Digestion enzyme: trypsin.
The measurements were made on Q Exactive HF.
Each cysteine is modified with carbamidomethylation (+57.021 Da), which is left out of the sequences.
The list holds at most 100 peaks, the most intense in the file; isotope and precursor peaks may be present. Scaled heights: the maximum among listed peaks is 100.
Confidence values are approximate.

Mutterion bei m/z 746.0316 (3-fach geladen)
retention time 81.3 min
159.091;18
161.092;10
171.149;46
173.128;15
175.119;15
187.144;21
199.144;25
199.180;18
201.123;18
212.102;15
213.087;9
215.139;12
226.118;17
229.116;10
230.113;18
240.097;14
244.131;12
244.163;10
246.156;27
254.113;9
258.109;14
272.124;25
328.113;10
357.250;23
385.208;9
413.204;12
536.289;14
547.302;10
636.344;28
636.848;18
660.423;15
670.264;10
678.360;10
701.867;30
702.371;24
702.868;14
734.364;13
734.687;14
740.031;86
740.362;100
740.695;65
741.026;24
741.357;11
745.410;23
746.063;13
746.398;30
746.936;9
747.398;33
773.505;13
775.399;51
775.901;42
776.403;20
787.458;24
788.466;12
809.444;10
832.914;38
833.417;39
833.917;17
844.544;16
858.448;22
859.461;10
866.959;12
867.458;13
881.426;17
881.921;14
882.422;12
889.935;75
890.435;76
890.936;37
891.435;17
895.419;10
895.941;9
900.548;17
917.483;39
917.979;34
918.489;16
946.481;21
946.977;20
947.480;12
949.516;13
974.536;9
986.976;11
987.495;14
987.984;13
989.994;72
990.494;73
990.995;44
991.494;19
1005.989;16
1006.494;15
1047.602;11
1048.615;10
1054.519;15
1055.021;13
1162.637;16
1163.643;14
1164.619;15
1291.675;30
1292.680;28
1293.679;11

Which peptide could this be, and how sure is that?
QESLNDFMSLGRPSWLEAR
Match confidence: high, 99%

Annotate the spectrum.
159.091 [imm W], 173.128 [SL-CO internal], 175.119 [y_1], 201.123 [SL internal], 230.113 [a_2], 240.097 [b_2-H2O], 246.156 [y_2], 258.109 [b_2], 328.113 [b_3-NH3], 536.289 [y_9++], 636.344 [y_11++], 636.848 [y_11++ isotope], 670.264 [b_6-NH3], 701.867 [y_12++], 702.371 [y_12++ isotope], 702.868 [y_12++ 2nd isotope], 740.031 [precursor-H2O+++], 740.362 [precursor-H2O+++ isotope], 740.695 [precursor-H2O+++ 2nd isotope], 741.026 [precursor-H2O+++ 3rd isotope], 775.399 [y_13++], 775.901 [y_13++ isotope], 776.403 [y_13++ 2nd isotope], 832.914 [y_14++], 833.417 [y_14++ isotope], 833.917 [y_14++ 2nd isotope], 858.448 [y_7], 881.426 [y_15-NH3++], 881.921 [y_15-NH3++ isotope], 882.422 [y_15-NH3++ 2nd isotope], 889.935 [y_15++], 890.435 [y_15++ isotope], 890.936 [y_15++ 2nd isotope], 891.435 [y_15++ 3rd isotope], 946.481 [y_16++], 946.977 [y_16++ isotope], 947.480 [y_16++ 2nd isotope], 989.994 [y_17++], 990.494 [y_17++ isotope], 990.995 [y_17++ 2nd isotope], 991.494 [y_17++ 3rd isotope], 1054.519 [y_18++], 1055.021 [y_18++ isotope]

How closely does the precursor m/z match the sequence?
Error in ppm: -0.6 (calculated m/z 746.0320).